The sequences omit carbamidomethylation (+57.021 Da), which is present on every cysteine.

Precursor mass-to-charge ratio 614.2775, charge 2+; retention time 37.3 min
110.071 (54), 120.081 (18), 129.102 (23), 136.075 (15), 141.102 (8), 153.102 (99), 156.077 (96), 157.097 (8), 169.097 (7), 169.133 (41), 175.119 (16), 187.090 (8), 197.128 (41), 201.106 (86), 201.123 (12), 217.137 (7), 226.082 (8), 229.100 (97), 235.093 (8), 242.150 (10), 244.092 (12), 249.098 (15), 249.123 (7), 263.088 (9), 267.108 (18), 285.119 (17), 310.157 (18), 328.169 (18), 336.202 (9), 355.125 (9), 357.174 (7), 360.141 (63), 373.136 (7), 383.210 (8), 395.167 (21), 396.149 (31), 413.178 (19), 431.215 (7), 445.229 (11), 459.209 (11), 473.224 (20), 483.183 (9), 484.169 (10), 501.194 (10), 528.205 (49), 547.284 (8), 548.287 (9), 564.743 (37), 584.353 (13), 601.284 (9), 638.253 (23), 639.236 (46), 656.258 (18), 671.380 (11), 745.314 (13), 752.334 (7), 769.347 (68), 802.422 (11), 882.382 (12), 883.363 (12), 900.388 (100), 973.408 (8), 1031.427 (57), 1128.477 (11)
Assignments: y1 at 156.077, y2 at 285.119, y3 at 413.178, y4 at 528.205, y5 at 656.258, y6 at 769.347, y7 at 900.388, y8 at 1031.427, y9 at 1128.477, y9²⁺ at 564.743, b2 at 197.128, b3 at 328.169, b4 at 459.209, y2-H2O at 267.108, y3-H2O at 395.167, y3-NH3 at 396.149, y5-H2O at 638.253, y5-NH3 at 639.236, y7-H2O at 882.382, y7-NH3 at 883.363, b3-H2O at 310.157, a2 at 169.133, a4 at 431.215, internal-PM-CO at 201.106, internal-PM at 229.100, internal-MM-CO at 235.093, internal-LQ at 242.150, internal-QD at 244.092, internal-MM at 263.088, internal-DQE-H2O at 355.125, internal-LQD at 357.174, internal-PMM at 360.141, internal-DQE at 373.136, internal-PMML at 473.224, internal-QDQE at 501.194, internal-PMMLQ at 601.284, immonium H at 110.071
Ranking:
1. VPMMLQDQEH [99%]
Modified residues: none
Elemental formula: C51H82N14O17S2
Theoretical neutral mass: 1226.5424 Da
Precursor mass error: -1.6 ppm
Intensity explained: 76%
Cleavages seen: 9 of 9
From protein: Kallistatin (SERPINA4, P29622)
Residues: 243-252
Protein's organism: Homo sapiens
Measured neutral mass: 1226.540 Da

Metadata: Sample organism: Homo sapiens. Fragmentation method: HCD.